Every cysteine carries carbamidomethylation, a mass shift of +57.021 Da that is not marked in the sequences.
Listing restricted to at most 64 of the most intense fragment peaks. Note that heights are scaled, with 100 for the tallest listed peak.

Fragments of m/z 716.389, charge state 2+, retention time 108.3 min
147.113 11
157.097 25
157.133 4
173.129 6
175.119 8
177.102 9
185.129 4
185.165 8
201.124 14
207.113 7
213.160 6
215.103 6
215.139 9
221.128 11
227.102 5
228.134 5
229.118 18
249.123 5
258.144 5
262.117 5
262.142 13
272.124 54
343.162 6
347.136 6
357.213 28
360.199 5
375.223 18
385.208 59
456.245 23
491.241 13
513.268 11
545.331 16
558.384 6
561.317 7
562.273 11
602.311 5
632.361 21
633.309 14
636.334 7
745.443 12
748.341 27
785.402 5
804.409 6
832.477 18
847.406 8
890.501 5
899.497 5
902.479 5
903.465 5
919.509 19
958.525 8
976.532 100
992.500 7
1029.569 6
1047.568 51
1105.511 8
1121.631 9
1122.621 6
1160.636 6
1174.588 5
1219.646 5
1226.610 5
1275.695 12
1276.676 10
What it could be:
  (carb)-IDLAGSSLSGILDK [very high]
Theoretical neutral mass: 1430.7617 Da
Protein match: SH3 domain-containing kinase-binding protein 1 (SH3KBP1, Q96B97)
Species: Homo sapiens
Precursor neutral mass: 1430.763 Da
Stretches of unproven order: G10-I11
Explained peaks:
y1	147.113
b1	157.097
int LA-CO	157.133
int SL-CO	173.129
int LA	185.129
int SL	201.124
int DL	229.118
int LSG	258.144
y2	262.142
b2	272.124
a3	357.213
y3	375.223
b3	385.208
b4	456.245
b5	513.268
y5	545.331
y6	632.361
y7	745.443
y8	832.477
y9-NH3	902.479
y9	919.509
y10-H2O	958.525
y10	976.532
y11	1047.568

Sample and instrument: The origin of the sample is Homo sapiens. Proteolysis was carried out with trypsin. Method used for fragmentation: HCD.